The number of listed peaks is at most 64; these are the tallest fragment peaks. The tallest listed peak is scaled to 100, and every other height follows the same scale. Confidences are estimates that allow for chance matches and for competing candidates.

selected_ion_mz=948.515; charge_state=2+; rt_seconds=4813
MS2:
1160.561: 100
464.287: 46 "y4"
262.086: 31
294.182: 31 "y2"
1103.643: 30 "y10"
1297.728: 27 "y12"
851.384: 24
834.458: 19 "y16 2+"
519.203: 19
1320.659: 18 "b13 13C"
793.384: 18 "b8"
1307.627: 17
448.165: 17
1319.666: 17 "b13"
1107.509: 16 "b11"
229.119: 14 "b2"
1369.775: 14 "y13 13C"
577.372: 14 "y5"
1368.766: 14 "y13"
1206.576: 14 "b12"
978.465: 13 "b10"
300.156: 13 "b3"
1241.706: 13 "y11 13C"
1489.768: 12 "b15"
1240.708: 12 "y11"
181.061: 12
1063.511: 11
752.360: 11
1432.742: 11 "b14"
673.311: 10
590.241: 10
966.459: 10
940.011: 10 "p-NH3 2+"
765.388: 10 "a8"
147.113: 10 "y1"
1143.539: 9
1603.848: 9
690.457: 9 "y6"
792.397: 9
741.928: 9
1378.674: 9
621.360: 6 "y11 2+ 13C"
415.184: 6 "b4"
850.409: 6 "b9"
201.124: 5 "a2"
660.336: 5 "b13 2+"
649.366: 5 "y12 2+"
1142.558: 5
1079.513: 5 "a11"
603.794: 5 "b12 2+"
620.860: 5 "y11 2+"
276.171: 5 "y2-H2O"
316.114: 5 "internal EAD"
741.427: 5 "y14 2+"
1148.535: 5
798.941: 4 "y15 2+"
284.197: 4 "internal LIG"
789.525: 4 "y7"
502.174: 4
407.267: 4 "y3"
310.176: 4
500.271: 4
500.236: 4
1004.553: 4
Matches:
- VEADLAGHGQEVLIGLFK (confidence 99%)
Mods: none; Formula: C86H138N22O26; Monoisotopic mass: 1895.0153 Da; Bond coverage: 16 of 17; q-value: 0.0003; Species: Mus musculus; Neutral mass: 1895.015 Da
Probably mixed in: NM[Oxidation]WAAFPPDVGGNVDYK (2+, m/z 948.93): 262.086 is b2 | 310.176 is y2 | 448.165 is b3 | 519.203 is b4 | 590.241 is b5 | 752.360 is y7 | 966.459 is y9 | 1063.511 is y10 | 1160.561 is y11 | 1307.627 is y12 | 1378.674 is y13

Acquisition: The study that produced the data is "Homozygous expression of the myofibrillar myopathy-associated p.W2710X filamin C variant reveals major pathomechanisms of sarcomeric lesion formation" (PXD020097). The analysed material came from Mus musculus. Sample conditions: material: soleus muscle fiber sarcoplasm, laser-microdissected; extract: tryptic digest. Digestion: trypsin. The mass spectrometer used for acquisition was Q Exactive.